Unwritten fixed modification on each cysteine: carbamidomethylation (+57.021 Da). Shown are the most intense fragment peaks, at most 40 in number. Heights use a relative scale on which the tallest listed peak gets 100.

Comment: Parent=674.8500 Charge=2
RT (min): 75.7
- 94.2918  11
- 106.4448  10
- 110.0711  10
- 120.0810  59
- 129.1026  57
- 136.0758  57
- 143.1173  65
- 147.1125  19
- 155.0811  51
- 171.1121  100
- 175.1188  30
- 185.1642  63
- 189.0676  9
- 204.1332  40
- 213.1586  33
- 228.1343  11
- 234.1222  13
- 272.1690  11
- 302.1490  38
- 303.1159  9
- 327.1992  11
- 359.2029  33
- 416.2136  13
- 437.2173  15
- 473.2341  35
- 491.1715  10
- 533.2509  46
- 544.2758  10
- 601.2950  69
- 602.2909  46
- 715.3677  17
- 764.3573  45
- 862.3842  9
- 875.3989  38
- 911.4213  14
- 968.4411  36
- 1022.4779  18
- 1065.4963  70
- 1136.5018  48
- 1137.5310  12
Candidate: AVIPGFYGAGPDGK (high)
Modified residues: none; Error: +2.3 ppm; Intensity explained: 71%; Cleavages seen: 11 of 13; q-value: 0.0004; Neutral mass: 1347.685 Da; Order not fixed by the main ion series: A1-V2, P11-D12
Annotation: 147.11 (y1), 204.13 (y2), 416.21 (y4), 473.23 (y5), 544.28 (y6), 601.30 (y7), 764.36 (y8), 911.42 (y9), 968.44 (y10), 1065.50 (y11), 533.25 (y11^2), 171.11 (b2), 129.10 (y1-H2O), 143.12 (a2), 155.08 (int(PG)), 185.16 (int(VI-CO)), 213.16 (int(VI)), 302.15 (int(PGF)), 120.08 (imm F), 136.08 (imm Y)

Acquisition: Sample conditions: organism: human gut metagenome; material: feces. Protein cleavage by trypsin. The peptides were measured on Q Exactive HF.